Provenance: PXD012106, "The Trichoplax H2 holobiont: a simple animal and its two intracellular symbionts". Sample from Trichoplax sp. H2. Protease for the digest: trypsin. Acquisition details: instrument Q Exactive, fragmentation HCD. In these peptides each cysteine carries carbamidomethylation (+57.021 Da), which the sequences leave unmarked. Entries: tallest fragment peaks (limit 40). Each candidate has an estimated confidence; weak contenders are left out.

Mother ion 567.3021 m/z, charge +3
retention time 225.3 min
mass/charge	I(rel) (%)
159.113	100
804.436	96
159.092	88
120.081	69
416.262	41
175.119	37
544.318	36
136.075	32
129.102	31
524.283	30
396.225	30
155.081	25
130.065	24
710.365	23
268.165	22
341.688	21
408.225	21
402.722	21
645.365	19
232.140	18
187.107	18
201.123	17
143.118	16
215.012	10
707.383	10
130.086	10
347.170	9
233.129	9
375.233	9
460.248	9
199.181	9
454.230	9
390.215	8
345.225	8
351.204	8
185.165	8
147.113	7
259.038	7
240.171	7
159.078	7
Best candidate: SVPGIQQWPYQAVAR, probability 0.99
Modified residues: none | Formula: C78H118N22O21 | Theoretical neutral mass: 1698.8842 Da | Matched intensity: 63% | Cleavages seen: 7 of 14 | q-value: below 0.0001 | Precursor neutral mass: 1698.884 Da
Peak identities:
mz,ion
136.075,Imm-Y
155.081,PG internal
159.092,Imm-W
159.113,a2+
175.119,y1+
187.107,b2+
268.165,PGI internal
345.225,y3+
396.225,PGIQ internal
402.722,y7++
416.262,y4+
524.283,PGIQQ internal
544.318,y5+
707.383,y6+
710.365,PGIQQW internal
804.436,y7+